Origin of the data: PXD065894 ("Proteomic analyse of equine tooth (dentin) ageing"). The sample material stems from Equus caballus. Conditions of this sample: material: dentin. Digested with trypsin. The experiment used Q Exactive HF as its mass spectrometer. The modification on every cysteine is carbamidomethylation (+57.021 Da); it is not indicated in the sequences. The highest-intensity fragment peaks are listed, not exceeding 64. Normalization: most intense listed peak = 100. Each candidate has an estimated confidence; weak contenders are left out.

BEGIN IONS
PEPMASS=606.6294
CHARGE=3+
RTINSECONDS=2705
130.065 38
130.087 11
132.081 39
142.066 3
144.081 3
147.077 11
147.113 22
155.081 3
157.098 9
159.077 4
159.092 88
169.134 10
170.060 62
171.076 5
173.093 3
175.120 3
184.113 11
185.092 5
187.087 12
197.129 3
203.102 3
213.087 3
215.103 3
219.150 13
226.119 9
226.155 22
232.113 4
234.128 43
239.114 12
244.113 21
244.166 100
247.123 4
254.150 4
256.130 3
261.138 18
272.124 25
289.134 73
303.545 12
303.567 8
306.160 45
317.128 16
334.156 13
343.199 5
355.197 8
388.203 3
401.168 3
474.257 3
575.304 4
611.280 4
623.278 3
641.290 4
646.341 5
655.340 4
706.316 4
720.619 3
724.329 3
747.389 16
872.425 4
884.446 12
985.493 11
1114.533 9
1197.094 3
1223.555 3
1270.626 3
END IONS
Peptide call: WFVDGVETHTATTEPK
Confidence: 99%
Also possible: -
Modified residues: none; Precursor error: +1.8 ppm; Matched intensity: 44%; Protein match: Immunoglobulin heavy constant mu (IGHM, H9GZQ9); Observed mass: 1816.866 Da; Peptide ends: one end was not made by the enzyme; Residues whose order the peaks leave open: W1-F2, V3-D4, G5-V6, T13-E14
Matched peaks:
147.113  y1
244.166  y2
474.257  y4
575.304  y5
646.341  y6
747.389  y7
884.446  y8
985.493  y9
1114.533  y10
1270.626  y12
334.156  b2
130.087  y1-NH3
226.155  y2-H2O
355.197  y3-H2O
306.160  a2
272.124  internal VDG
401.168  internal DGVE
159.092  immonium W